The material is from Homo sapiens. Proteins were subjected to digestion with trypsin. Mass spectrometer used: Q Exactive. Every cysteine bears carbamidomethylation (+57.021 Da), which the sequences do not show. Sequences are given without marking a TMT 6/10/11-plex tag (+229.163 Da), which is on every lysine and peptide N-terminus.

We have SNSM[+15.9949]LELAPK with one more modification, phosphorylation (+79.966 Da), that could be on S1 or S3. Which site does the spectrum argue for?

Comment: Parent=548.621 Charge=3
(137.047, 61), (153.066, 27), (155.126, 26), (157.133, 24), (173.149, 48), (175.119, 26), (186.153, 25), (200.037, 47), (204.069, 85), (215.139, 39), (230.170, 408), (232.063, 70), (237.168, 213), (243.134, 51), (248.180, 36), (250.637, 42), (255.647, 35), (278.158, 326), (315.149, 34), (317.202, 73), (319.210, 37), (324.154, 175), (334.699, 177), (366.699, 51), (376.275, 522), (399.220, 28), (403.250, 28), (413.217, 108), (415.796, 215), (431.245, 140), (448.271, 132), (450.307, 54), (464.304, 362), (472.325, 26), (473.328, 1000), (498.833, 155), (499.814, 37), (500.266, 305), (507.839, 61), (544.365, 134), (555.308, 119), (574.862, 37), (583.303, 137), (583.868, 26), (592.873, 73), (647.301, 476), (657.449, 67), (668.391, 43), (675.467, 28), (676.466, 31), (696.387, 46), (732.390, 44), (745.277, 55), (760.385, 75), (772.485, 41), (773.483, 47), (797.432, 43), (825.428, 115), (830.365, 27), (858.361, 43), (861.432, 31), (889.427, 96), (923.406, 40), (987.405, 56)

Agreement with b_1 at 317.202 and b_2 at 431.245 is found for S3 but not for S1. Site = S3; peptide = SNS[+79.9663]M[+15.9949]LELAPK.

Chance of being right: 0.99
Peak assignments: 473.33 (y_2) | 376.28 (y_1) | 647.30 (b_4-H3PO4) | 230.17 (cleaved tag) | 500.27 (b_3-H3PO4) | 237.17 (y_2++) | 431.25 (b_2) | 544.37 (y_3) | 889.43 (b_6-H3PO4) | 760.39 (b_5-H3PO4) | 317.20 (b_1) | 657.45 (y_4) | 987.41 (b_6) | 745.28 (b_4) | 243.13 (internal LE) | 858.36 (b_5) | 923.41 (b_6-CH4SO) | 215.14 (internal LE-CO) | 403.25 (a_2) | 830.37 (a_5)